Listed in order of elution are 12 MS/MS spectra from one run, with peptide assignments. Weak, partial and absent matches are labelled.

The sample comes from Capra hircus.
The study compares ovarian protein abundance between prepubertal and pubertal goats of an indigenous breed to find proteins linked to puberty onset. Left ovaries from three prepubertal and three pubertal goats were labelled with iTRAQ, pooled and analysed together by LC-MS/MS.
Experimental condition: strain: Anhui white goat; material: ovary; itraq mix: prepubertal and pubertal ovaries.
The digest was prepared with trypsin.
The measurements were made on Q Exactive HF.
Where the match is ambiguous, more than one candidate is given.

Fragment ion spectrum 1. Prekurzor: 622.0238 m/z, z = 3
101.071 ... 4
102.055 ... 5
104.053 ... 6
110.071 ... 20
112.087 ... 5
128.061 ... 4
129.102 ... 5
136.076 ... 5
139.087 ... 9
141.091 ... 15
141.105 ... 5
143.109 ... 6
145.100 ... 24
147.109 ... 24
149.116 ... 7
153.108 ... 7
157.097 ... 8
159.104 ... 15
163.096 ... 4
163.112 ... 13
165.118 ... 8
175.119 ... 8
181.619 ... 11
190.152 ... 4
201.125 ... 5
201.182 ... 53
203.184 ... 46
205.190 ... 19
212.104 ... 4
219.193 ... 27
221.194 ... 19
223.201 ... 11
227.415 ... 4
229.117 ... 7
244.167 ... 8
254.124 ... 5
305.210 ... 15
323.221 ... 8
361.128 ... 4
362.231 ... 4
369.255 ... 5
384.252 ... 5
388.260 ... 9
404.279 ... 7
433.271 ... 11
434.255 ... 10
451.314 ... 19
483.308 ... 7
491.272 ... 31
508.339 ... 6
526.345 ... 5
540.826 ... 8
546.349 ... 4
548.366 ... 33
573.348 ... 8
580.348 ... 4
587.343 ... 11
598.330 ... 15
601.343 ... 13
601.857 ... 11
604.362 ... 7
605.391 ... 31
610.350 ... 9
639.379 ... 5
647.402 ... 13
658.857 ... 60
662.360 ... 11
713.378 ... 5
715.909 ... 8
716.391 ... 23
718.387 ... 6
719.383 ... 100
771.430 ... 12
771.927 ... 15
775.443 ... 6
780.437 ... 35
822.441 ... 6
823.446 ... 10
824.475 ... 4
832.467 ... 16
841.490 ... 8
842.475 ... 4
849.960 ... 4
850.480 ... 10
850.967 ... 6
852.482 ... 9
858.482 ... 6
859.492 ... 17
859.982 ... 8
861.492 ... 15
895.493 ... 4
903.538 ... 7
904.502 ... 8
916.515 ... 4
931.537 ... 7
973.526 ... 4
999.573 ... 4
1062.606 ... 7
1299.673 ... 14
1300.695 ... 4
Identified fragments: [(112.09, "immonium R-NH3"), (305.21, "tag ion"), (451.31, "y1"), (491.27, "b1"), (548.37, "y2"), (573.35, "y7^2"), (601.34, "b7^2"), (604.36, "b2"), (658.86, "b8^2"), (719.38, "b3"), (832.47, "b4"), (903.54, "a5"), (916.52, "y5-NH3"), (931.54, "b5"), (1299.67, "b8-NH3")]
Leading candidate: (+304.21)-E(+57.02)IDLVNRDPK(+304.21) (more likely than not); alternatively (+304.21)-EID(+57.02)LVNRDPK(+304.21) (less likely)
Localization is not certain.

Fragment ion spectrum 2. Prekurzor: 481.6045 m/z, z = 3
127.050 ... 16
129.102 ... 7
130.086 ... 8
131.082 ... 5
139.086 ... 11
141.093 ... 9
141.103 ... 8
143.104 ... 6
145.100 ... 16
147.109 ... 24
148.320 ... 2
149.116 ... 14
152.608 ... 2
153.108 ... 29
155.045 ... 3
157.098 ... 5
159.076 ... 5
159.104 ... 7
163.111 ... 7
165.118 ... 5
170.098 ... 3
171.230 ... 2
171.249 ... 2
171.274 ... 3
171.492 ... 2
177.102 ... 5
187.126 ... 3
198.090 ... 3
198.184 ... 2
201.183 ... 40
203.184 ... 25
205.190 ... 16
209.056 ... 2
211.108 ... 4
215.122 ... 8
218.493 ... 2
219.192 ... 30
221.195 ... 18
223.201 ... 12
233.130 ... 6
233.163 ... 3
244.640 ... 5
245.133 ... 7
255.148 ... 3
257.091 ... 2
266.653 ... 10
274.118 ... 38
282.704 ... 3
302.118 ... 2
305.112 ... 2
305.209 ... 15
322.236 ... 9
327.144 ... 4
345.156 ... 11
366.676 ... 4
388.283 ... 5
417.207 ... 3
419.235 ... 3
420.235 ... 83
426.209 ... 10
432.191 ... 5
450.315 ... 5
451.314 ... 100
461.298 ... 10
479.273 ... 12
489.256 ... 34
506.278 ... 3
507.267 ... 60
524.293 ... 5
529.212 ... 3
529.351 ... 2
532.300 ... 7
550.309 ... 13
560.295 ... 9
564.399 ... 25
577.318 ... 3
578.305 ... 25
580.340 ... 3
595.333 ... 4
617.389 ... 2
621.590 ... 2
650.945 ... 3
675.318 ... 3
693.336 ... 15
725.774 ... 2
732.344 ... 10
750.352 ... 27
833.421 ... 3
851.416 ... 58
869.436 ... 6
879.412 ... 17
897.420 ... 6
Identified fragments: no assignments
Leading candidate: unknown

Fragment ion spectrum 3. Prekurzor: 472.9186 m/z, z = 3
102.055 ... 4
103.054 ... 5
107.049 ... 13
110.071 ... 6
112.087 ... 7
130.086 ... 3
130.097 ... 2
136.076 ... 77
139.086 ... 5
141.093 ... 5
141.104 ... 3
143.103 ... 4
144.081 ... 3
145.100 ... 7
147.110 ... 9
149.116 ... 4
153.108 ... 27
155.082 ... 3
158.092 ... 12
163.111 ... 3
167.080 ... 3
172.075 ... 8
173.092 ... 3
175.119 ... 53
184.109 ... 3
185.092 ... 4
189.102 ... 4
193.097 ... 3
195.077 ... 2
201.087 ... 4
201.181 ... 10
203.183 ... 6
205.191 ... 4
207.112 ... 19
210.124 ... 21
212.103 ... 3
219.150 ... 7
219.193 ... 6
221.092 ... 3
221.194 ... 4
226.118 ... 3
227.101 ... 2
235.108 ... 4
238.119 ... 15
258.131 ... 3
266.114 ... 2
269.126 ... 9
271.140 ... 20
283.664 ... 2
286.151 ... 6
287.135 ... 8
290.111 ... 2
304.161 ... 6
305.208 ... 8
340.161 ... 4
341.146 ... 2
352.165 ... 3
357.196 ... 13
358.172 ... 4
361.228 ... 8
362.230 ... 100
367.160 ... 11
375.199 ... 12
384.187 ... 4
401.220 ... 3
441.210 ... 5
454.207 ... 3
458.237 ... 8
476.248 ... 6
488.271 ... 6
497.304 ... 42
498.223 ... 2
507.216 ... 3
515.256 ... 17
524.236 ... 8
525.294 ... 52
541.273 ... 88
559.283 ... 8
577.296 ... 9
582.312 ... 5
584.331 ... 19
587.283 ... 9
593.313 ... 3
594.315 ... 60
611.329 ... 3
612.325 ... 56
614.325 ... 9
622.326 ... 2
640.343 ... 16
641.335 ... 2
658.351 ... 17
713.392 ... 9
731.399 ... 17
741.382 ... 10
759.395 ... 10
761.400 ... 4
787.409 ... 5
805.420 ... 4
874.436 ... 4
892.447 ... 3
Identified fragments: no assignments
Leading candidate: none found

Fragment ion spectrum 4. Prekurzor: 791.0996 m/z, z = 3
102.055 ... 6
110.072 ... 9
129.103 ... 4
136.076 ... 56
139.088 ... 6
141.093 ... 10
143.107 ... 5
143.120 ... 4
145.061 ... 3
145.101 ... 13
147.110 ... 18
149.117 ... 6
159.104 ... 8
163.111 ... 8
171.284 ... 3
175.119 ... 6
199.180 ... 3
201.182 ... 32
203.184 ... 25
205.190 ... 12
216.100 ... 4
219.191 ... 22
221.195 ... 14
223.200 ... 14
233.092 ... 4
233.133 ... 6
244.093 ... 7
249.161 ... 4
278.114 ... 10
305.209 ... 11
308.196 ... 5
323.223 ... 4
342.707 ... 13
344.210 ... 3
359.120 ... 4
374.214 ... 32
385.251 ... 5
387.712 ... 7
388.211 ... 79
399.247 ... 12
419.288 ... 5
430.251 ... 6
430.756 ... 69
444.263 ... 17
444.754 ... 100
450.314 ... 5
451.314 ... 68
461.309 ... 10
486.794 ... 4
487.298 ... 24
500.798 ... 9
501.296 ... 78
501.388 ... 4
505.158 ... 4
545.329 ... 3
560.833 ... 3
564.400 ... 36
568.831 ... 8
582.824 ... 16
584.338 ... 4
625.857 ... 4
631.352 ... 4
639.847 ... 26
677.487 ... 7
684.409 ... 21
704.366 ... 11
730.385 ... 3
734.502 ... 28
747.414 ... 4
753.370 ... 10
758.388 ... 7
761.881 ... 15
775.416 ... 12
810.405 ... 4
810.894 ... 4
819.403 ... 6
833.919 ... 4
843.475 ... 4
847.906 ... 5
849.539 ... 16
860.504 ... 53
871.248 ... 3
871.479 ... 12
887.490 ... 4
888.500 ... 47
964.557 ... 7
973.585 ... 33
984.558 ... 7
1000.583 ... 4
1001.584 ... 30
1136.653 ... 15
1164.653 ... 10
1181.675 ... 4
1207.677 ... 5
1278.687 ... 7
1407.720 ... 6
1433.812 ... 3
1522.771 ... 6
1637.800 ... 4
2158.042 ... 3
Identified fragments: [(102.06, "immonium E"), (136.08, "immonium Y"), (244.09, "int NE"), (278.11, "int YN"), (305.21, "tag ion"), (308.20, "b3^2"), (359.12, "int NED"), (388.21, "b4^2"), (444.75, "b5^2"), (451.31, "y1"), (461.31, "b1"), (501.30, "b6^2"), (564.40, "y2"), (582.82, "b7^2"), (639.85, "b8^2"), (677.49, "y3"), (704.37, "b9^2"), (734.50, "y4"), (753.37, "b10-NH3^2"), (758.39, "b4-NH3"), (761.88, "b10^2"), (775.42, "b4"), (819.40, "b11^2"), (847.91, "b12^2"), (849.54, "y5"), (860.50, "a5"), (871.48, "b5-NH3"), (888.50, "b5"), (964.56, "y6"), (973.59, "a6"), (984.56, "b6-NH3"), (1001.58, "b6"), (1136.65, "a7"), (1164.65, "b7"), (1278.69, "b8"), (1407.72, "b9")]
Leading candidate: (+304.21)-RGPC(+57.02)IIYNEDN(+0.98)GIIK(+304.21) (almost certain)
Backbone bonds with an ion: 13 of 14

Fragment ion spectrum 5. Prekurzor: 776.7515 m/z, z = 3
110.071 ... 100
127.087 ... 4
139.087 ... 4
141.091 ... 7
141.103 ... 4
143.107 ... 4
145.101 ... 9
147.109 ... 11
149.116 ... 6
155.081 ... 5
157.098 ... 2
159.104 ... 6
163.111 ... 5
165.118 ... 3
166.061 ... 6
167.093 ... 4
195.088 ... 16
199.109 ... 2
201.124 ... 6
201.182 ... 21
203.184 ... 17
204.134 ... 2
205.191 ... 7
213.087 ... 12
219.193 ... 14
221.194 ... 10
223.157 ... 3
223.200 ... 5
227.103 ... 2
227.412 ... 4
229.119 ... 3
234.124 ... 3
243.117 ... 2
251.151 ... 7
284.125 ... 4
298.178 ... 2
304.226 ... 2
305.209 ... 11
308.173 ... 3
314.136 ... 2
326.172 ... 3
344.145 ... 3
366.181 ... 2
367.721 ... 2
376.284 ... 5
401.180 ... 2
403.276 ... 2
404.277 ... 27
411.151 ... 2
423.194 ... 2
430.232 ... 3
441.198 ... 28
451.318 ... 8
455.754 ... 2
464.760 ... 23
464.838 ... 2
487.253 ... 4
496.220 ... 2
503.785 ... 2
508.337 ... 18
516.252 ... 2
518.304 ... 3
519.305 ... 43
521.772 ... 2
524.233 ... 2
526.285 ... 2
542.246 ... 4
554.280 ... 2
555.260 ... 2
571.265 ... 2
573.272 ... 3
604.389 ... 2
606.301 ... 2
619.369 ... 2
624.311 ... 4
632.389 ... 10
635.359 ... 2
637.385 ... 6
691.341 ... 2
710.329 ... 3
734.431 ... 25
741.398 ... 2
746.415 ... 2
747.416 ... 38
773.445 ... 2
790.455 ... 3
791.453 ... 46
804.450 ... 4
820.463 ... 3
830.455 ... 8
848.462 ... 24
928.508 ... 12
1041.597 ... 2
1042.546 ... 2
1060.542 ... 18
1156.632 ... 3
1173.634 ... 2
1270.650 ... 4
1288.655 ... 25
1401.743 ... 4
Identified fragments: [(110.07, "immonium H"), (284.13, "int DAP"), (308.17, "int IHG"), (326.17, "int PDI"), (344.15, "int VED"), (367.72, "y4^2"), (451.32, "y1"), (455.75, "y6-H2O^2"), (464.76, "y6^2"), (508.34, "y2"), (619.37, "a3"), (637.39, "y3"), (734.43, "y4"), (773.45, "y5-H2O"), (791.45, "y5"), (928.51, "y6"), (1041.60, "y7")]
Leading candidate: (+304.21)-NVEDAPDIEIHGPEGK(+304.21) (more likely than not)

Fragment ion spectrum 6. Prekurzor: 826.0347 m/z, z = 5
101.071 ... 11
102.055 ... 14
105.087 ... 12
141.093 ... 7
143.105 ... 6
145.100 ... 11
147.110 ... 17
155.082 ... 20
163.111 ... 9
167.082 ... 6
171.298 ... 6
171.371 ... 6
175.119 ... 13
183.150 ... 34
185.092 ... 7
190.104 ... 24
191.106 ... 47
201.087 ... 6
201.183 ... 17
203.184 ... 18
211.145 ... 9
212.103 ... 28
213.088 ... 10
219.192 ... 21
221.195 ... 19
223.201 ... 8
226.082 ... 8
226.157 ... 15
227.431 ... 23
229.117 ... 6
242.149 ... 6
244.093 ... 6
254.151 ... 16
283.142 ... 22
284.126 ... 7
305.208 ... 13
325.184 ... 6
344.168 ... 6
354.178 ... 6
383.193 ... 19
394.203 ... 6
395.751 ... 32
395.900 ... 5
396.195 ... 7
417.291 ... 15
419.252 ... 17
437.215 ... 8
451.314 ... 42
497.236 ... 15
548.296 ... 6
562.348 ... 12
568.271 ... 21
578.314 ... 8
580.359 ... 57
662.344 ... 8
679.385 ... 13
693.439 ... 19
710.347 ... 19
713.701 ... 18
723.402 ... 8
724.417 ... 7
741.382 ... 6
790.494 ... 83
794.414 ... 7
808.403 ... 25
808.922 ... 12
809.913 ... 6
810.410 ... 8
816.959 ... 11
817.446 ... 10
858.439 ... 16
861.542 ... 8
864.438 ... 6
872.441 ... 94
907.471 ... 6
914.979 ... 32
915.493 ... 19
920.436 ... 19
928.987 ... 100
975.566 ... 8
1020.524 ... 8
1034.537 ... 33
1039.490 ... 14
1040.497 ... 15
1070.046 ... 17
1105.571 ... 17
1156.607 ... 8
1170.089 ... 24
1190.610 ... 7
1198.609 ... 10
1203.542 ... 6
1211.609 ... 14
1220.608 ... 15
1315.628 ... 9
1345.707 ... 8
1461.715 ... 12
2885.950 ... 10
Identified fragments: [(101.07, "immonium Q"), (102.06, "immonium E"), (155.08, "int PG"), (167.08, "int SP-H2O"), (183.15, "int LP-CO"), (185.09, "int SP"), (201.09, "int AE"), (211.15, "int LP"), (212.10, "int PN"), (226.08, "int EN-H2O"), (229.12, "int VE"), (242.15, "int QL"), (244.09, "int EN"), (254.15, "int PGV"), (325.18, "int PVQ"), (354.18, "int PNAA"), (383.19, "int PGVE"), (395.75, "y4^2"), (419.25, "b1"), (451.31, "y1"), (497.24, "int PGVEN"), (548.30, "b2"), (562.35, "y2-H2O"), (568.27, "int PGVENA"), (580.36, "y2"), (662.34, "b3"), (679.39, "y10^2"), (693.44, "y3"), (710.35, "b9^2"), (790.49, "y4"), (808.40, "b11^2"), (861.54, "y5"), (872.44, "b12^2"), (920.44, "b5"), (928.99, "b13^2"), (975.57, "y6"), (1034.54, "b15^2"), (1070.05, "b16^2"), (1105.57, "b17^2"), (1170.09, "b18^2"), (1211.61, "b19-H2O^2"), (1220.61, "b19^2"), (1461.72, "b24^2")]
Leading candidate: (+304.21)-NENEETLERPVQLPNAAETLQSPGVENAPIEK(+304.21) as its M+1 isotope (almost certain)
Backbone bonds with an ion: 21 of 31

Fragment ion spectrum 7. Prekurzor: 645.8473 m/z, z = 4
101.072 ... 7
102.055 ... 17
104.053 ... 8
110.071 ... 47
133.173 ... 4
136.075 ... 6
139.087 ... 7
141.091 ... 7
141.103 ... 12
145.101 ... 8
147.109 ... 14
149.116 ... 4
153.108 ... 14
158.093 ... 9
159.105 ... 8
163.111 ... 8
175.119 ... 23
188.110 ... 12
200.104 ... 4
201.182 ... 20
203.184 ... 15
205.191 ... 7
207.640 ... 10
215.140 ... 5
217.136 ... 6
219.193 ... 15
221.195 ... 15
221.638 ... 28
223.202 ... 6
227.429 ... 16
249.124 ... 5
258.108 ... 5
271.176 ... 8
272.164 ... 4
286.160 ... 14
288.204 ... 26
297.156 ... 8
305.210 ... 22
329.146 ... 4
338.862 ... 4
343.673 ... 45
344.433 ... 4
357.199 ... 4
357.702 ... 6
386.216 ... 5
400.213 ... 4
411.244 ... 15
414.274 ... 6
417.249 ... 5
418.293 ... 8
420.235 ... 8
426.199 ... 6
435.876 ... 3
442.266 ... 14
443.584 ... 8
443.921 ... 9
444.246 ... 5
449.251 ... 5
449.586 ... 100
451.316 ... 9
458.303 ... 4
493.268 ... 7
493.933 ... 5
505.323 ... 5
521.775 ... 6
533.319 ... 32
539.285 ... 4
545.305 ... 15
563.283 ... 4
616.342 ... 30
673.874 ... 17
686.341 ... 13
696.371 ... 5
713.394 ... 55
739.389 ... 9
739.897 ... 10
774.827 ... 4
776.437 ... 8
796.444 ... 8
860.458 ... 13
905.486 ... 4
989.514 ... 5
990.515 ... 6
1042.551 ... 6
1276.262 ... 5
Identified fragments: [(101.07, "immonium Q"), (102.06, "immonium E"), (104.05, "immonium M"), (110.07, "immonium H"), (158.09, "y1-NH3"), (175.12, "y1"), (200.10, "int AQ"), (221.64, "b1^2"), (258.11, "int QE"), (271.18, "y2-NH3"), (286.16, "b2^2"), (288.20, "y2"), (297.16, "int PAQ"), (305.21, "tag ion"), (329.15, "int AQE"), (343.67, "b3^2"), (357.20, "y6^2"), (357.70, "y6^2 iso1"), (400.21, "b4^2"), (411.24, "b5^3"), (414.27, "a1"), (417.25, "y3"), (426.20, "int PAQE"), (442.27, "b1"), (449.59, "b6^3"), (493.27, "b7^3"), (545.31, "y4"), (616.34, "y5"), (673.87, "b6^2"), (686.34, "b3"), (696.37, "y6-NH3"), (713.39, "y6"), (739.39, "b7^2"), (739.90, "b7^2 iso1"), (776.44, "int DLK(+304.21)D"), (860.46, "y7"), (989.51, "y8"), (990.52, "y8 iso1")]
Leading candidate: (+304.21)-HEDLK(+304.21)DMLEFPAQELR as its M+1 isotope (almost certain)
Backbone bonds with an ion: 15 of 15

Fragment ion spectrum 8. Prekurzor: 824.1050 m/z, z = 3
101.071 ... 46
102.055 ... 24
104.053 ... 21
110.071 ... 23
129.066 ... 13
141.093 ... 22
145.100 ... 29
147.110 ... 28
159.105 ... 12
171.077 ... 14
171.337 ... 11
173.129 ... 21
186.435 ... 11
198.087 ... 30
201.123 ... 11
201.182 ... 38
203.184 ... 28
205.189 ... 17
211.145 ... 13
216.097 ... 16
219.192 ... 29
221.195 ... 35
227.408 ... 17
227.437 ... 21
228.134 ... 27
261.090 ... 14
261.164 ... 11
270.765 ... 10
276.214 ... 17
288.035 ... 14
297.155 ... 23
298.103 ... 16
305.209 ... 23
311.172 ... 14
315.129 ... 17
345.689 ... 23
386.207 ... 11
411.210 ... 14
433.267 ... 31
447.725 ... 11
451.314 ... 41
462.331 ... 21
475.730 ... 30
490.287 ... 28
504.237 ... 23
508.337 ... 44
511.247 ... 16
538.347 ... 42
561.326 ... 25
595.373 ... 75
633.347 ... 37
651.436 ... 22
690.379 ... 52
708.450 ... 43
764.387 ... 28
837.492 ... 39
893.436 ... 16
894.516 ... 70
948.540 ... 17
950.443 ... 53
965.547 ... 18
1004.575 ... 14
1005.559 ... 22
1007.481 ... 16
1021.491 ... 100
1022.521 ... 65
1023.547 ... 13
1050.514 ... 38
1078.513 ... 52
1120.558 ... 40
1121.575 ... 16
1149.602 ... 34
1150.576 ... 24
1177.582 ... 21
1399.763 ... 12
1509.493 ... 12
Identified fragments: [(101.07, "immonium Q"), (102.06, "immonium E"), (104.05, "immonium M"), (228.13, "int GAV"), (261.16, "y2-NH3^2"), (305.21, "tag ion"), (433.27, "b1"), (451.31, "y1"), (538.35, "y2"), (633.35, "b3"), (651.44, "y3"), (764.39, "b4"), (837.49, "y4"), (893.44, "b5"), (894.52, "y5"), (950.44, "b6"), (1004.58, "y6-H2O"), (1005.56, "y6-NH3"), (1021.49, "b7"), (1120.56, "b8")]
Leading candidate: (+304.21)-QAEMEGAVQSIQGE(+57.02)LSK(+304.21) (about even); alternatively (+304.21)-QAEME(+57.02)GAVQSIQGELSK(+304.21) (less likely)
Localization is not certain.

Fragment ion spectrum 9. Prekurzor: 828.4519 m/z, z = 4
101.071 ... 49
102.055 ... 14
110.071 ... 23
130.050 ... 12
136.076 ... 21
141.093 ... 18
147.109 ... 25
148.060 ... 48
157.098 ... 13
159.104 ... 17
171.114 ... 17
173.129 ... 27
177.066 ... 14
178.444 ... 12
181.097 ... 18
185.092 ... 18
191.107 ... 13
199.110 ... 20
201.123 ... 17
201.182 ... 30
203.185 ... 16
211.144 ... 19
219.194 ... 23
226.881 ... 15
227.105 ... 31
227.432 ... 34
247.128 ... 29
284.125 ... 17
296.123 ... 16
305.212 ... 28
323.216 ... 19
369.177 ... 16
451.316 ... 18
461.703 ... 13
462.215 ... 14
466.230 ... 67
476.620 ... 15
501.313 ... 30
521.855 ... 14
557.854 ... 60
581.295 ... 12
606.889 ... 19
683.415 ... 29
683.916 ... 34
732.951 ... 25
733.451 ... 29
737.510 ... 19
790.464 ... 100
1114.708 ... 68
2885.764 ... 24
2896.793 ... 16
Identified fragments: [(101.07, "immonium Q"), (102.06, "immonium E"), (130.05, "y1-H2O"), (136.08, "immonium Y"), (148.06, "y1"), (247.13, "y2"), (284.13, "int PEG"), (305.21, "tag ion"), (369.18, "int PGVD"), (466.23, "int PPGVD"), (501.31, "b3^2"), (557.85, "b4^2"), (683.42, "b7^2"), (683.92, "b7^2 iso1"), (732.95, "b8^2"), (733.45, "b8^2 iso1"), (737.51, "b1"), (790.46, "b9^2"), (1114.71, "b4")]
Leading candidate: (+304.21)-K(+304.21)YTLPPGVDPTQVSSSLSPEGTLTVE (highly likely)
Backbone bonds with an ion: 8 of 25

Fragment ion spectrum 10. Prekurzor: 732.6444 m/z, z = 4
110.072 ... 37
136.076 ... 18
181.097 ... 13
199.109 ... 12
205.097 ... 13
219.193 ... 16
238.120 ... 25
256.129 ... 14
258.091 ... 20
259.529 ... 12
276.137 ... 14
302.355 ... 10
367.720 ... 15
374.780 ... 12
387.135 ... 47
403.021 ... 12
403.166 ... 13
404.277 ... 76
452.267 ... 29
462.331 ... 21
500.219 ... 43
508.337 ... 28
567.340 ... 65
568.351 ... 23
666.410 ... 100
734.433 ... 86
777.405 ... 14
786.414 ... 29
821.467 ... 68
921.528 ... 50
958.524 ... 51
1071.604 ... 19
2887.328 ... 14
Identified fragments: [(110.07, "immonium H"), (136.08, "immonium Y"), (205.10, "int GF"), (238.12, "int PTG-H2O"), (256.13, "int PTG"), (258.09, "int PC(+57.02)"), (367.72, "y3^2"), (403.17, "int C(+57.02)EL"), (404.28, "b1"), (500.22, "int PC(+57.02)EL"), (567.34, "b2"), (666.41, "b3"), (734.43, "y3"), (777.41, "y10-NH3^2"), (821.47, "y4"), (921.53, "b6"), (958.52, "y5"), (1071.60, "y6")]
Leading candidate: (+304.21)-VYVPTGFAAFPC(+57.02)ELIHSPE(+57.02)K(+304.21) (about even)

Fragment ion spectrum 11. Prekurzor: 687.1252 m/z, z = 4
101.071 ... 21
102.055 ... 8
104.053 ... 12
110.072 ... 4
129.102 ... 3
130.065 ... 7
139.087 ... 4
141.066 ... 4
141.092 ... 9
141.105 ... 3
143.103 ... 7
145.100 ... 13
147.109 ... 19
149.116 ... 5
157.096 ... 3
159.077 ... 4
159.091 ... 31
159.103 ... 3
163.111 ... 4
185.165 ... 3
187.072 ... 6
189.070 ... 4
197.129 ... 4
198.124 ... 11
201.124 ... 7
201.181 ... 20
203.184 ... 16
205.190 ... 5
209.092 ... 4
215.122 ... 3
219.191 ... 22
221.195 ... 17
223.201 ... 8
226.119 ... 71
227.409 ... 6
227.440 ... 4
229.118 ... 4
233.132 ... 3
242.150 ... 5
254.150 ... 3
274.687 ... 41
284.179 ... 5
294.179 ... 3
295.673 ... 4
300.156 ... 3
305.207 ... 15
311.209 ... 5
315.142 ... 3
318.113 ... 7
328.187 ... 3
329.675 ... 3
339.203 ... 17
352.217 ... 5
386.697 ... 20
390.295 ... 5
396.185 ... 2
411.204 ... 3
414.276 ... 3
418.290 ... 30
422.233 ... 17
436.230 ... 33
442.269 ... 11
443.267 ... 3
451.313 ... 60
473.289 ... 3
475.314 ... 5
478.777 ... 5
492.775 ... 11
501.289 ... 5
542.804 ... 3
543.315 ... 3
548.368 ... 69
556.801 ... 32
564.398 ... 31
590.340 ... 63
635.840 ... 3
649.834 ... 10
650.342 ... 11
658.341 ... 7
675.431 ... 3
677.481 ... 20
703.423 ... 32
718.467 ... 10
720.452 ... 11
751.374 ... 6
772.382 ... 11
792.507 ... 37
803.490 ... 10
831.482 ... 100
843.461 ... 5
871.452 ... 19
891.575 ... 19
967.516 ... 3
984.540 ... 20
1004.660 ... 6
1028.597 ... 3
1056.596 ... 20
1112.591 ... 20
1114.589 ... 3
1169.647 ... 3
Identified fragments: [(101.07, "immonium Q"), (102.06, "immonium E"), (104.05, "immonium M"), (110.07, "immonium H"), (159.09, "immonium W"), (274.69, "y2^2"), (300.16, "int LN(+0.98)A"), (329.68, "b3^2"), (386.70, "b4^2"), (414.28, "a1"), (436.23, "b5^2"), (442.27, "b1"), (451.31, "y1"), (492.78, "b6^2"), (543.32, "b2"), (548.37, "y2"), (556.80, "b7^2"), (649.83, "b8^2"), (658.34, "b3"), (718.47, "y4"), (772.38, "b4"), (843.46, "a5"), (871.45, "b5"), (967.52, "b6-NH3"), (984.54, "b6"), (1112.59, "b7")]
Leading candidate: (+304.21)-HTDNVIQWLN(+0.98)AMGEIGLPK(+304.21) (more likely than not); alternatively (+304.21)-HTDNVIQWLNAMGEIGLPK(+304.21) as its M+1 isotope (less likely)
The extra dalton could be deamidation or an isotope peak.

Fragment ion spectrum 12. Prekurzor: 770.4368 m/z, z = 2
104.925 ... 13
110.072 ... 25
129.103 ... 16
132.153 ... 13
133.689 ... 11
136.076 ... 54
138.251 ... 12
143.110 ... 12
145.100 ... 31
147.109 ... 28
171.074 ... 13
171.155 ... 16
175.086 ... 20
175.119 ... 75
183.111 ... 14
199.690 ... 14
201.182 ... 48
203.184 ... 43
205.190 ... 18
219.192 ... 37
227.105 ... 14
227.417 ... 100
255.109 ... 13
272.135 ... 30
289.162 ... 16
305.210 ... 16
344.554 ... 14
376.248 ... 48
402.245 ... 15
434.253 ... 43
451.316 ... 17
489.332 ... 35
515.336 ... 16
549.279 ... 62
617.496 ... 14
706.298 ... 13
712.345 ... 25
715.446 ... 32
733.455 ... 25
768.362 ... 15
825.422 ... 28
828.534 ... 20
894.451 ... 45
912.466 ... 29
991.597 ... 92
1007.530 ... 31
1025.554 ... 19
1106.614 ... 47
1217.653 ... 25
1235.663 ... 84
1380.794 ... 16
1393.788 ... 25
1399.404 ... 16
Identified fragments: [(136.08, "immonium Y"), (175.12, "y1"), (272.14, "y2-NH3"), (289.16, "y2"), (305.21, "tag ion"), (402.25, "y3"), (434.25, "b1"), (515.34, "y4"), (549.28, "b2"), (712.35, "b3"), (715.45, "y6"), (825.42, "b4"), (828.53, "y7"), (894.45, "b5-H2O"), (912.47, "b5"), (991.60, "y8"), (1007.53, "b6-H2O"), (1025.55, "b6"), (1106.61, "y9")]
Leading candidate: (+304.21)-EDYLSLILNR (almost certain)
Backbone bonds with an ion: 9 of 9